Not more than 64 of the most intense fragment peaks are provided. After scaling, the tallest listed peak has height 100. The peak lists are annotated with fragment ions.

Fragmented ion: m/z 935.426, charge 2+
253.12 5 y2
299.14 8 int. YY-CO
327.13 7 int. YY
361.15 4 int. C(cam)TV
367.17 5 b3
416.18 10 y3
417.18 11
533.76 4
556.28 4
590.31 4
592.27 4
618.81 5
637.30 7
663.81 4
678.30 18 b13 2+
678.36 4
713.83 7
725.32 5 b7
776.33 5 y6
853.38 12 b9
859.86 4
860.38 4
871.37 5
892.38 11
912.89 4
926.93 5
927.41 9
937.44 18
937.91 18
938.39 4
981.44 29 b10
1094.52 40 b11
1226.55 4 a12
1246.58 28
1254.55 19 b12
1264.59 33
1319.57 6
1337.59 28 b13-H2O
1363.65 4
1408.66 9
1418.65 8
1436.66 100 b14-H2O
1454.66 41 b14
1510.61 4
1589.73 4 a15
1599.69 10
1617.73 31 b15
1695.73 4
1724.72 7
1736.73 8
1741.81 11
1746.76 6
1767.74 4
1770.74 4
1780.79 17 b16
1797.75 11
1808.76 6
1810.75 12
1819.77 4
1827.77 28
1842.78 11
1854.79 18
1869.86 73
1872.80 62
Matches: {"HTQPSSSGAQLC(cam)TVYYA": "firm"}
Chemical formula: C80H120N22O28S
Theoretical neutral mass: 1868.8363 Da
Cleavages seen: 10 of 16
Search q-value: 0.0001
Protein match: Fatty acid synthase (Fasn, P19096)
Organism: Mus musculus
Stretches of unproven order: H1-Q3, P4-S7, G8-A9

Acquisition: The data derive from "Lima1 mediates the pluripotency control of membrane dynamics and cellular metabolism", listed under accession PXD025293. Origin (species): Mus musculus. The proteins were cleaved with trypsin. MS/MS acquired on timsTOF Pro. Fragment peaks have been charge-reduced to 1+ wherever their charge could be determined.